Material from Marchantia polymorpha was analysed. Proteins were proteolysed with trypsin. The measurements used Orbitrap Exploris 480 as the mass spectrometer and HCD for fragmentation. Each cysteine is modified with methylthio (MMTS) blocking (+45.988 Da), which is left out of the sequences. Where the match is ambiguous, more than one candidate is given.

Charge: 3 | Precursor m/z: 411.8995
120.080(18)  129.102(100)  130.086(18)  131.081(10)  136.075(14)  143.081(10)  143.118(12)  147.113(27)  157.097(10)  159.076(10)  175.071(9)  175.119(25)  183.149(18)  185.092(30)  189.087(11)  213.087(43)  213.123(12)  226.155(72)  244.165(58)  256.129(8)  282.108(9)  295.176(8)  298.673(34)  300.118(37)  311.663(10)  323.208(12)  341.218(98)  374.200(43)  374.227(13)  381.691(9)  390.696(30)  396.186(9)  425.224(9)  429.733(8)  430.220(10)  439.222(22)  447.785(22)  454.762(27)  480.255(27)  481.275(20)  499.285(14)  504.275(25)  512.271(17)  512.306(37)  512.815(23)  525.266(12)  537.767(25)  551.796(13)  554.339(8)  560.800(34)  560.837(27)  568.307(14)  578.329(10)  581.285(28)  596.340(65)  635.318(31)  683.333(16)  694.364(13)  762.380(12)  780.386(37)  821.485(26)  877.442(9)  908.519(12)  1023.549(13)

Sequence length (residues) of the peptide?
Length: 12 residues.

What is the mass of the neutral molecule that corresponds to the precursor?
First m/z − 1.00728, then × 3: 1232.677 Da.

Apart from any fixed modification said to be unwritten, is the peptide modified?
No modification to report.

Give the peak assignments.
147.113 y1
244.165 y2
341.218 y3
499.285 y5
596.340 y6
298.673 y6++
821.485 y8
908.519 y9
454.762 y9++
1023.549 y10
512.271 y10++
560.800 y11++
129.102 y1-H2O
130.086 y1-NH3
226.155 y2-H2O
323.208 y3-H2O
481.275 y5-H2O
578.329 y6-H2O
551.796 y11-H2O++
183.149 a2
256.129 int(PSA)
282.108 int(PDS-H2O)
300.118 int(PDS)
525.266 int(PDSPK)

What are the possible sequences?
LPDSPKPSAPPK (almost certain, 99%)

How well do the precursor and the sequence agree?
Theoretical m/z 411.8994; mass error +0.1 ppm.

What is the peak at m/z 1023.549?
For m/z 1023.549, the assignment is y10: the last 10 residues (DSPKPSAPPK), charge 1+.